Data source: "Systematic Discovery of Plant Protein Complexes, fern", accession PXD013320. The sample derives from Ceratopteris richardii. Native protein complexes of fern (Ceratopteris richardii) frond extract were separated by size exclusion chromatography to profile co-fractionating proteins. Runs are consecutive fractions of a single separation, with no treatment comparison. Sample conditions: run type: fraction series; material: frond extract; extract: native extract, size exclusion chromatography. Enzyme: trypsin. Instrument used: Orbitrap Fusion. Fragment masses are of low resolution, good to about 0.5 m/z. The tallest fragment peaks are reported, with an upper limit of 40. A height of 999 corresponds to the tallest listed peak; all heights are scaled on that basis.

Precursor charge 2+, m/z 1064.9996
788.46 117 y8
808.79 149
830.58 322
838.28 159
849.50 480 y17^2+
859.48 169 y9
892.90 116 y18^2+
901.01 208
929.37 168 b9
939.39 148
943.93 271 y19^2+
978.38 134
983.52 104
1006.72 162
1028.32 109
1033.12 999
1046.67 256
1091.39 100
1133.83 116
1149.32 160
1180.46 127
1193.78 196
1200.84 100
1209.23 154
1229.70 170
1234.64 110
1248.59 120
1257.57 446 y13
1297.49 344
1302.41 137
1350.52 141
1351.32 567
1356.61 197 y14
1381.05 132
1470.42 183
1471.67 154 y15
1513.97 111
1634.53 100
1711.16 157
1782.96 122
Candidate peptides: {"NETSPEDVGGM[Oxidation]HAASGILTAR": "99%"}
Modified residues: oxidation on M11
Chemical formula: C86H141N27O34S
Theoretical neutral mass: 2127.9855 Da
Intensity explained: 26%
Bond coverage: 9 of 20
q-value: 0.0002
From protein: Pyruvate, phosphate dikinase (KP509_21G000900, A0A8T2S8S2)
Location: 513-533
Stretches of unproven order: N1-E2, P5-E6, G10-H12, A14-R21